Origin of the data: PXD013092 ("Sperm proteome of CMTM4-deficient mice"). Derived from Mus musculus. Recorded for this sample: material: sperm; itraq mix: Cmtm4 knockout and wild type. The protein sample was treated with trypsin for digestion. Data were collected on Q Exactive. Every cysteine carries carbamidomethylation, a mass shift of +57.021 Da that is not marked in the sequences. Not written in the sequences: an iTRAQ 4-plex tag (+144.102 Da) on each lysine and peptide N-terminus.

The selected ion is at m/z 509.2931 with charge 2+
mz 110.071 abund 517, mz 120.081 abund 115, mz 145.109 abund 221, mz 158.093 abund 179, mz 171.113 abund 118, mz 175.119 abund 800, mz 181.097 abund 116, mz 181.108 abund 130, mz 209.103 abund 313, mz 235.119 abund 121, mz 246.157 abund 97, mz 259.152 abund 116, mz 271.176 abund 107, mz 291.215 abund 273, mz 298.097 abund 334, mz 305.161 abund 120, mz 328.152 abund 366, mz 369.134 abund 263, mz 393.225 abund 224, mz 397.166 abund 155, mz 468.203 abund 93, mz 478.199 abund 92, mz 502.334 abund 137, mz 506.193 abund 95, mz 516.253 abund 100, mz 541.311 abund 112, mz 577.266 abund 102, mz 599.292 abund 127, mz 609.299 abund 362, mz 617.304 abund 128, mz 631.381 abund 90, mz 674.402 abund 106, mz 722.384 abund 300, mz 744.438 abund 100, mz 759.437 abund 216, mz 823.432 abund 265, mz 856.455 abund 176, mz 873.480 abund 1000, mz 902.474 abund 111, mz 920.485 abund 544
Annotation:
175.119	y(1)
502.334	y(4)
631.381	y(5)
759.437	y(6)
259.152	b(1)
516.253	b(3)
617.304	b(4)
158.093	y(1)-NH3
271.176	y(2)-NH3
599.292	b(4)-H2O
145.109	cleaved tag
Candidate: NQETLLR, probability 99%
Molecular formula: C40[13C]3H76N13[15N]O14; Theoretical neutral mass: 1016.5736 Da; Precursor error: -2.0 ppm; Bonds covered: 5 of 6; Source protein: Solute carrier family 6, member 16 (Slc6a16, A0A1L1SR47); Protein positions: 433-439; Protein's organism: Mus musculus; Precursor neutral mass: 1016.572 Da; Order not shown by the fragments: none